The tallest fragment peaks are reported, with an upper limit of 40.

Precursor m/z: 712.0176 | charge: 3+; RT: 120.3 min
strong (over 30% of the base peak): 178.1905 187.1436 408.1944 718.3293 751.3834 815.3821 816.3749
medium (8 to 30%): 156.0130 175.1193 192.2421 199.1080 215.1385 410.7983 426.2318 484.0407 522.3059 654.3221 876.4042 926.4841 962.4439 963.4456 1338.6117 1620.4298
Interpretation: TLMSAEANLAGLFPPNGM[+15.9949]QR
Certainty: probable
Elemental formula: C91H148N26O29S2
Error: -1.7 ppm
Protein's organism: Homo sapiens
Measured neutral mass: 2133.031 Da
Labelled peaks:
y7 815.38
y14^2+ 751.38
a2 187.14
y6 718.33
y7^2+ 408.19
b2 215.14
y8 962.44
y1 175.12

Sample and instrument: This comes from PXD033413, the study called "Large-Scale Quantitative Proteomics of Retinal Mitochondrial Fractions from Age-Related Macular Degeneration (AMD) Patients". Biological source: Homo sapiens. Recorded for this sample: material: retinal pigment epithelium, organelle-enriched fraction; clinical group: early AMD (Minnesota Grading System stage 2). The digestion used trypsin. The instrument in this experiment was Orbitrap Fusion Lumos.